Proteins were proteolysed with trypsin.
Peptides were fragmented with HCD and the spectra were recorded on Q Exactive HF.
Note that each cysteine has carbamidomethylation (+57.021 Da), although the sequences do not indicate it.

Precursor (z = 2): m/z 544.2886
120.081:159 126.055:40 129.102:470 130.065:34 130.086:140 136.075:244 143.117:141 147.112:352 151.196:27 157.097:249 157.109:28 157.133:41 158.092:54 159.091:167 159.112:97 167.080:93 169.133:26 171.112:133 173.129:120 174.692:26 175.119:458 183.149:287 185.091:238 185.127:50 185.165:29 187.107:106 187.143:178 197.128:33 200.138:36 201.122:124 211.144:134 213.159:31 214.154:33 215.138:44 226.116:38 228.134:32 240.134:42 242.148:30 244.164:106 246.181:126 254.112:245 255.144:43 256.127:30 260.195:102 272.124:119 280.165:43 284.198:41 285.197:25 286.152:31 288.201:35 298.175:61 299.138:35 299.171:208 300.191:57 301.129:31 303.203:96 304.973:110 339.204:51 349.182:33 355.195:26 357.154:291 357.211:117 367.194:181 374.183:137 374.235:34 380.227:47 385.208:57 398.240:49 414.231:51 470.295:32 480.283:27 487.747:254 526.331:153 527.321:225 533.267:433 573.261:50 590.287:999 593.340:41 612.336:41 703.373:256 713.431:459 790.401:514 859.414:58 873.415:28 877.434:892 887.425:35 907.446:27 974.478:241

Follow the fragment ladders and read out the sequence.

The neutral mass of the precursor (m/z 544.2886, 2+) is 1086.563 Da.

Beginning at water plus a proton (19.018), read the y ions from the C-terminus:
y1 175.119: +156.101 = R
y3 349.182: +174.063 = tentatively S + S
y5 533.267: +184.085 = maybe P + S; order not shown
y6 590.287: +57.020 = G
y7 703.373: +113.086 = L/I
y8 790.401: +87.028 = S
y9 877.434: +87.033 = S
y10 974.478: +97.044 = P
From: last y ion; to: whole peptide (MH+); difference: 113.09 = L/I

b series, read from the N-terminus, beginning at a proton (1.007):
b2 211.144: +210.137 = maybe L/I + P; order not shown
b3 298.175: +87.031 = S
b4 385.208: +87.033 = S

Sequence with mass gaps: LPSSLG[184.085 Da][174.063 Da]R. L is written for L/I.

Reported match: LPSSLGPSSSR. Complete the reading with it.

Gap 184.085 -> PS (184.085)
Gap 174.063 -> SS (174.064)
Total: 1086.567 Da calculated, 1086.563 Da from the precursor.

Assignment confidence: firm
Fragment assignments:
175.12 y1
349.18 y3
533.27 y5
590.29 y6
703.37 y7
790.40 y8
877.43 y9
974.48 y10
487.75 y10(2+)
211.14 b2
298.18 b3
385.21 b4
157.11 y1-H2O
158.09 y1-NH3
573.26 y6-NH3
280.17 b3-H2O
367.19 b4-H2O
480.28 b5-H2O
183.15 a2
357.21 a4
143.12 internal LG-CO
157.10 internal PS-CO
167.08 internal PS-H2O
171.11 internal LG
173.13 internal SL-CO
185.09 internal PS
201.12 internal SL
254.11 internal PSS-H2O
272.12 internal PSS
355.20 internal SLGP